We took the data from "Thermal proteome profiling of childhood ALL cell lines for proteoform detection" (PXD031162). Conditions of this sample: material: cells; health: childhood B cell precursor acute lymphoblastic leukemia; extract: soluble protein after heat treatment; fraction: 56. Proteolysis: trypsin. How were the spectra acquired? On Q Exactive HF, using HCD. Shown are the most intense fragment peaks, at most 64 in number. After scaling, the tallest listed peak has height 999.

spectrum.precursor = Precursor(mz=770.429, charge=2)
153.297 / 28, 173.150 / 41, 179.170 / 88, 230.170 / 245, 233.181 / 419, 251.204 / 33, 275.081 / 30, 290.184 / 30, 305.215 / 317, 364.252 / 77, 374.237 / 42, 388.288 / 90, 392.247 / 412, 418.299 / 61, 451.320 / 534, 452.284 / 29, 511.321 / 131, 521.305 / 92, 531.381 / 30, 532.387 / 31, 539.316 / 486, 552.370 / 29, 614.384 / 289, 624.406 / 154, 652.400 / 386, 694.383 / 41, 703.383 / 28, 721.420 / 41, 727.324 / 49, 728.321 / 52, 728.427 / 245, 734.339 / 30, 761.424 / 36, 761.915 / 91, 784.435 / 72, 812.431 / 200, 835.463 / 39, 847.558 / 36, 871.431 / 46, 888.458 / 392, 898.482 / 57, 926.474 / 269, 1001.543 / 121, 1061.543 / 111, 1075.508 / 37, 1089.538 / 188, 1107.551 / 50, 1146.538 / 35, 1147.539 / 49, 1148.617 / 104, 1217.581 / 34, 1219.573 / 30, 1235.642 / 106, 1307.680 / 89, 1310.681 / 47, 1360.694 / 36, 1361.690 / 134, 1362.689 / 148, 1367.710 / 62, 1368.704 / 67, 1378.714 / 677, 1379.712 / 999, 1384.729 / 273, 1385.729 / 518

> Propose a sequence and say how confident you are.
[TMTpro]-SFIC[Carbamidomethyl]NYK[TMTpro]
Posterior probability: 0.99

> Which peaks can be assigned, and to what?
y1 = 451.320 | y2 = 614.384 | y3 = 728.427 | y4 = 888.458 | y5 = 1001.543 | y6 = 1148.617 | b1 = 392.247 | b2 = 539.316 | b3 = 652.400 | b4 = 812.431 | b5 = 926.474 | b6 = 1089.538 | y4-17 = 871.431 | b2-18 = 521.305 | a1 = 364.252 | a2 = 511.321 | a3 = 624.406 | a4 = 784.435 | a5 = 898.482 | a6 = 1061.543 | parent-18(2+) = 761.424 | parent-17(2+) = 761.915 | C[Carbamidomethyl]N internal = 275.081 | tag ion = 305.215